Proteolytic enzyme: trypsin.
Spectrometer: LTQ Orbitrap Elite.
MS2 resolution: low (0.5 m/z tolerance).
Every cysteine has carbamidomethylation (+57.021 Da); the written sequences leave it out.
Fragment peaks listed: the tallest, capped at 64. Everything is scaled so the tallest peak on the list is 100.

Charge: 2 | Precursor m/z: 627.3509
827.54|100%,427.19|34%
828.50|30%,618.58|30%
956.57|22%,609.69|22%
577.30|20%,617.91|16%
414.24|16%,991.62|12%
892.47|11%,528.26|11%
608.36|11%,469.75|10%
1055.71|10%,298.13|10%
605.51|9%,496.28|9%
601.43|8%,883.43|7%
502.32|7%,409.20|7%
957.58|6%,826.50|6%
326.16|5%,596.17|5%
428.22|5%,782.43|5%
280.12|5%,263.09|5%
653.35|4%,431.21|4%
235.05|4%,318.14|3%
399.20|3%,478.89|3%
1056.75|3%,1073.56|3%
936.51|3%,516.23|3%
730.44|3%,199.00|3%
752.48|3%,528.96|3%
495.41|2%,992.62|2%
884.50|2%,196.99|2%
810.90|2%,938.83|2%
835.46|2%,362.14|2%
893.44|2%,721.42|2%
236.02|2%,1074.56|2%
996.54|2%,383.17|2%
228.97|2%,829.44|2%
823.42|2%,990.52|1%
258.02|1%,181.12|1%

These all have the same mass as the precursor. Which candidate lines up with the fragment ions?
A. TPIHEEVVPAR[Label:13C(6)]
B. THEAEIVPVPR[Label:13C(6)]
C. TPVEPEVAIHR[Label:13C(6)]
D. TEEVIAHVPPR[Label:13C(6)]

C = TPVEPEVAIHR[Label:13C(6)]. Matched b and y ions per candidate: 6 for A, 3 for B, 21 for C and 3 for D.

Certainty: 0.99
Peak annotations:
mz,ion
318.14,y2 +HR[Label:13C(6)]
431.21,y3 +I
502.32,y4 +A
601.43,y5 +V
730.44,y6 +E
827.54,y7 +P
956.57,y8 +E
478.89,y8²⁺
1055.71,y9 +V
577.30,y10²⁺ +P
199.00,b2 +TP
298.13,b3 +V
427.19,b4 +E
653.35,b6 +PE
752.48,b7 +V
823.42,b8 +A
936.51,b9 +I
1073.56,b10 +H
469.75,y8-H2O²⁺
280.12,b3-H2O
409.20,b4-H2O
399.20,a4
496.28,a5
414.24,y7²⁺ or y3-NH3
528.26,y9²⁺ or b10-H2O²⁺
618.58,parent-H2O²⁺
428.22,b4 M+1
828.50,y7 M+1
957.58,y8 M+1
1056.75,y9 M+1
1074.56,b10 M+1